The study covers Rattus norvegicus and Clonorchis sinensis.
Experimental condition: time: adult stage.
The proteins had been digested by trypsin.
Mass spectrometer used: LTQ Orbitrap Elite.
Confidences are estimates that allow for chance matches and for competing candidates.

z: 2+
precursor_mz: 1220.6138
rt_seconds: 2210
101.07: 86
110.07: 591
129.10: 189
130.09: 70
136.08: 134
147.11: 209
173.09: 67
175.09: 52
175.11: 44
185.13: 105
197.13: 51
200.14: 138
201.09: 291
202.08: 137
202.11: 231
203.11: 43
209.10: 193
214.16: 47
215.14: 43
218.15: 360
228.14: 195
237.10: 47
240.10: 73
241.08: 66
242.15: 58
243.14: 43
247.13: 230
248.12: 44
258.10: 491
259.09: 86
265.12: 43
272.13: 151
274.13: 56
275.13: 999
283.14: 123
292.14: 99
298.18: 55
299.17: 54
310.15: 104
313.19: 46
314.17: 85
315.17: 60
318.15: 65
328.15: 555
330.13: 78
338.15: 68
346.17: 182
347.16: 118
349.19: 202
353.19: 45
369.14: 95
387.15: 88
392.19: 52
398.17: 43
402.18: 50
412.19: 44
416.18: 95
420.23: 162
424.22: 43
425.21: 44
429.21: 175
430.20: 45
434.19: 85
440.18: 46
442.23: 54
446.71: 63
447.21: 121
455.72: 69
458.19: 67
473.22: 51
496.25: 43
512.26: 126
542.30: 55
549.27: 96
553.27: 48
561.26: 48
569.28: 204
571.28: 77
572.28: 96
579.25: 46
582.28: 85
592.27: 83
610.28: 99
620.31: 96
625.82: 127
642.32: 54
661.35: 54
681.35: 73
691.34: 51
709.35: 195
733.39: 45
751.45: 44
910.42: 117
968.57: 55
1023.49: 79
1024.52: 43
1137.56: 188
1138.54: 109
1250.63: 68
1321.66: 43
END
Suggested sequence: HHATYVSNLNIAEEQLAEAMAK [very high, 99%]
Calculated monoisotopic mass: 2439.1853 Da | Bond coverage: 14 of 21 | Protein: Superoxide dismutase (CSKR_108764, Q6Q2Z4) | Location: 62-83 | Taxon: Clonorchis sinensis | Precursor neutral mass: 2439.213 Da | Residues whose order the peaks leave open: S7-N8, L9-N10, A12-L16
Peak annotations:
101.07,immonium Q
110.07,immonium H
129.10,y1-H2O
130.09,y1-NH3
136.08,immonium Y
147.11,y1
173.09,int. AT
185.13,int. IA
200.14,y2-H2O
201.09,int. AE
202.08,int. SN
209.10,int. HA
214.16,int. QL-CO
218.15,y2
228.14,int. NL
241.08,int. EE-H2O
242.15,int. QL
247.13,a2
259.09,int. EE
265.12,int. TY
272.13,int. AEA
275.13,b2
292.14,int. HAT-H2O
299.17,int. NIA
310.15,int. HAT
313.19,int. QLA
314.17,int. IAE
315.17,int. SNL
328.15,b3-H2O
330.13,int. AEE
346.17,b3
349.19,y3
369.14,int. EEQ-H2O
387.15,int. EEQ
420.23,y4
429.21,b4-H2O
442.23,int. EQLA
447.21,b4
458.19,int. AEEQ
473.22,int. HATY
549.27,y5
582.28,a5
592.27,b5-H2O
610.28,b5
620.31,y6
625.82,b11 2+
681.35,a6
691.34,b6-H2O
709.35,b6
910.42,b8
1137.56,b10
1138.54,b21-H2O 2+
1250.63,b11